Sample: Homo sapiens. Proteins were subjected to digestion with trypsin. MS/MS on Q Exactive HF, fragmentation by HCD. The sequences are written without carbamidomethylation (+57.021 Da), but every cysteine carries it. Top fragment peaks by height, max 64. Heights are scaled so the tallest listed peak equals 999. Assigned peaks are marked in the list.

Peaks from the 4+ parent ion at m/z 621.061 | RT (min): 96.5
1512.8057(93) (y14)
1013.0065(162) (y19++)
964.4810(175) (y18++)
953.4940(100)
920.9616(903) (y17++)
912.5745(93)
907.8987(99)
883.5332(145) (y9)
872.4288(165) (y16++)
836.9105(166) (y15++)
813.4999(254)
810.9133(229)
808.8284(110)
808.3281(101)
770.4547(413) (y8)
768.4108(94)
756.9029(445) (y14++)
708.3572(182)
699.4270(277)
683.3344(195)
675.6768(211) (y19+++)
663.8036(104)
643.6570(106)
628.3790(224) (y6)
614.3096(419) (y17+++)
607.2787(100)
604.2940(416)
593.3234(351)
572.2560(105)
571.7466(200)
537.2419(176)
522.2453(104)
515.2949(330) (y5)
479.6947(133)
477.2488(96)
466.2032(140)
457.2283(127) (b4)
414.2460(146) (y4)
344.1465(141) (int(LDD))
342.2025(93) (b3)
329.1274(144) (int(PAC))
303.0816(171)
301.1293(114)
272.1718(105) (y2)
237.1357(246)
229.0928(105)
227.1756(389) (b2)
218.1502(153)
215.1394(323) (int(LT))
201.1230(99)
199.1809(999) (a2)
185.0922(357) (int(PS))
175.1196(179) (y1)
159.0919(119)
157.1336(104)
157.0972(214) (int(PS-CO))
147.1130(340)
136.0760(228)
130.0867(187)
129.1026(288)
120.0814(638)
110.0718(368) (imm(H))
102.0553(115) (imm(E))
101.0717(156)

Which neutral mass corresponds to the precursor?
2480.215 Da = 4 × (m/z − 1.00728).

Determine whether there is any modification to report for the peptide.
Modifications to report: none.

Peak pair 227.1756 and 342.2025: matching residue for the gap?
The separation is 115.0269, consistent with aspartate (D) at residue mass 115.0269.

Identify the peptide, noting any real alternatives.
ILDDPSPACPHEEHLAALTAAPR
ID confidence: 99%
Alternatives: -